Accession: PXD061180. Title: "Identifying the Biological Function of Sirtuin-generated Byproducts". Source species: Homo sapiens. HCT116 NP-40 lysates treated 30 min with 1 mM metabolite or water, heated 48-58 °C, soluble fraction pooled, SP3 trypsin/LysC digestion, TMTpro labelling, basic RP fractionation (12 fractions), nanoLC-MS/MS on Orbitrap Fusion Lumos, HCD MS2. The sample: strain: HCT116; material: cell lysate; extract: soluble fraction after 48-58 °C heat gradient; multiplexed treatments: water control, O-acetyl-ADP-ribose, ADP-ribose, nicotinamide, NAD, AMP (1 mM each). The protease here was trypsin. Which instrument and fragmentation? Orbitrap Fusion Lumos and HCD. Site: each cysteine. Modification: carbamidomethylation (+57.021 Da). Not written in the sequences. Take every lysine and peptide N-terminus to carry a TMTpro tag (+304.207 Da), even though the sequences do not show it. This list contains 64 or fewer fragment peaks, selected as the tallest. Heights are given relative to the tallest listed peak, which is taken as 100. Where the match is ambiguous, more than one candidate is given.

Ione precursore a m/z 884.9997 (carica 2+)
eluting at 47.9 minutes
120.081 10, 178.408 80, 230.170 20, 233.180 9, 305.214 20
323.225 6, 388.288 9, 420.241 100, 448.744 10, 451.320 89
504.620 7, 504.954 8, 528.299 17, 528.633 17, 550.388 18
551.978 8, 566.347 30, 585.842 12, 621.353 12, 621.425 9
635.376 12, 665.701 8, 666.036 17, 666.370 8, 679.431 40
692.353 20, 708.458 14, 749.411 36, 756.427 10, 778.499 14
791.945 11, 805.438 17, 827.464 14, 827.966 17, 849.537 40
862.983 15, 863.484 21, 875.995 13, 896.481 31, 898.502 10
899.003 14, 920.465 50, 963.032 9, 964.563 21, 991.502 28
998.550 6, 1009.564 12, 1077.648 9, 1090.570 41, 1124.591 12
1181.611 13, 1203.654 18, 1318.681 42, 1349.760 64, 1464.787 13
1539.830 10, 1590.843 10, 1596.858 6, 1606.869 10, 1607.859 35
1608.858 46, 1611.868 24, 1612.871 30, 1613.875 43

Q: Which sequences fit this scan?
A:
1) N(+0.98)GSQIDAVLDK | near certain, 99%

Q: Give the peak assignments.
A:
451.320: y1 +K
566.347: y2 +D
679.431: y3 +L
778.499: y4 +V
849.537: y5 +A
964.563: y6 +D
1077.648: y7 +I
1349.760: y10 +GSQ
420.241: b1 +N(+0.98)
692.353: b4 +GSQ
805.438: b5 +I
920.465: b6 +D
991.502: b7 +A
1090.570: b8 +V
1203.654: b9 +L
1318.681: b10 +D
875.995: parent-H2O 2+
305.214: tag ion

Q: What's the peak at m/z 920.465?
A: The signal at m/z 920.465 is annotated b6: the first 6 residues (NGSQID), charge 1+.

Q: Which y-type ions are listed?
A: y1, y2, y3, y4, y5, y6, y7 and y10.

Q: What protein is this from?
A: Intermembrane lipid transfer protein VPS13C (VPS13C, Q709C8), residues 2037 to 2047.

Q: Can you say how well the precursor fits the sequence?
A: The theoretical value, m/z 885.0005, yields a relative error of -0.9 ppm.